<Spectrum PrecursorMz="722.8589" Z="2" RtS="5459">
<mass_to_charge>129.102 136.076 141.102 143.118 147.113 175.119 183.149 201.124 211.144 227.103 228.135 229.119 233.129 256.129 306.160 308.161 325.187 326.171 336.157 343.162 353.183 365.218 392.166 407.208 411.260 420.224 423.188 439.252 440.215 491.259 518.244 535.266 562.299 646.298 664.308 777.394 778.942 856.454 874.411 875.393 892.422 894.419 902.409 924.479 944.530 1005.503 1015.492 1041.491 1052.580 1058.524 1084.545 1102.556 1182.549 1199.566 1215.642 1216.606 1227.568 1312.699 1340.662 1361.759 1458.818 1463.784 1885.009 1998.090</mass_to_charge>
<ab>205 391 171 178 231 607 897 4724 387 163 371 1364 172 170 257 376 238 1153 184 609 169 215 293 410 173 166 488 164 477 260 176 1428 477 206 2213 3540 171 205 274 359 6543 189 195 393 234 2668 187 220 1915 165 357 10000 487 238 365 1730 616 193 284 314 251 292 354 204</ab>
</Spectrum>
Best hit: DINPLDIEQTMR (confident)
PTMs: none; Calculated monoisotopic mass: 1443.7028 Da; Error: +0.3 ppm; Bonds covered: 10 of 11
Fragment annotation: 1102.56 [y9]; 892.42 [y7]; 201.12 [a2]; 777.39 [y6]; 1005.50 [y8]; 664.31 [y5]; 1216.61 [y10]; 535.27 [y4]; 229.12 [b2]; 326.17 [int PLD]; 183.15 [int PL-CO]; 343.16 [b3]; 175.12 [y1]; 423.19 [b4-NH3]; 440.22 [b4]; 407.21 [y3]; 211.14 [int PL]; 228.14 [int IN]; 875.39 [y7-NH3]; 1084.55 [y9-H2O]; 874.41 [y7-H2O]; 306.16 [y2]; 1199.57 [y10-NH3]; 325.19 [int INP]; 646.30 [y5-H2O]; 518.24 [y4-NH3]; 439.25 [int PLDI]

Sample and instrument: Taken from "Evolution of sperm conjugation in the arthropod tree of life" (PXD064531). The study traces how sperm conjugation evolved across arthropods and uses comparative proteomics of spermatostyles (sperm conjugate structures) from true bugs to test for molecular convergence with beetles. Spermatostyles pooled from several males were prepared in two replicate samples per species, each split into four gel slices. Sample conditions: organism: Cuerna striata; material: spermatostyles (pooled from several males); extract: SDS-PAGE gel slice, in-gel tryptic digest; fraction: gel slice 3. Enzymatic digestion was performed using trypsin. The peptides were measured on Orbitrap Fusion Lumos.